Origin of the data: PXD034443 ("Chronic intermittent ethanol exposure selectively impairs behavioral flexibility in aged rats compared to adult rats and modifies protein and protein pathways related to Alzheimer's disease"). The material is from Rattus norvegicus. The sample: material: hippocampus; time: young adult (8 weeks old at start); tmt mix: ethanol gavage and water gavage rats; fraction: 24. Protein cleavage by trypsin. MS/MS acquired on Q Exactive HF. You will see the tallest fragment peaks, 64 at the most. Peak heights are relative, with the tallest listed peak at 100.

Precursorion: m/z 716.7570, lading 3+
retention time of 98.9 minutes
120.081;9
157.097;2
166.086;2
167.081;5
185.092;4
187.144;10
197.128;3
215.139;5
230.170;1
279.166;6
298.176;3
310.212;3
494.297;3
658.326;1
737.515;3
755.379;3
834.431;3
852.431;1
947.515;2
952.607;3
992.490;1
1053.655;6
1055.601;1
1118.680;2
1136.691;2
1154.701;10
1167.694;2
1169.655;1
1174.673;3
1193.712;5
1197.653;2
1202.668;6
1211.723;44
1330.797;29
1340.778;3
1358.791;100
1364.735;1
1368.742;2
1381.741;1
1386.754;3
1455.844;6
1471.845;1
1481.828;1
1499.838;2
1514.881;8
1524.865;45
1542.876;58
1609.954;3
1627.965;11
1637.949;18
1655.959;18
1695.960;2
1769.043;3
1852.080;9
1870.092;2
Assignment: (+304.21)-K(+304.21)SQTTGFPSLITIF (0.99)
Modifications: a TMTpro tag on the N-terminus and a TMTpro tag on K1
Elemental formula: C88[13C]14H164N18[15N]4O27
Monoisotopic mass: 2147.2487 Da
Precursor mass error: +0.2 ppm
Bond coverage: 12 of 13
Specificity: one end was not made by the enzyme
Order not shown by the fragments: S2-Q3
Ion assignments:
1358.791	b7
1542.876	b9
1524.865	b9-H2O
1211.723	b6
1330.797	a7
1637.949	b10-H2O
1655.959	b10
1627.965	a10
187.144	int IT-CO
1154.701	b5
120.081	imm. F
1852.080	b12-H2O
1514.881	a9
1455.844	b8
1053.655	b4
1193.712	b6-H2O
215.139	int IT
167.081	int PS-H2O
185.092	int PS
952.607	b3
197.128	int IT-H2O
298.176	int PSL
1769.043	b11
737.515	b1
1340.778	b7-H2O
1136.691	b5-H2O
1870.092	b12
157.097	int PS-CO
166.086	y1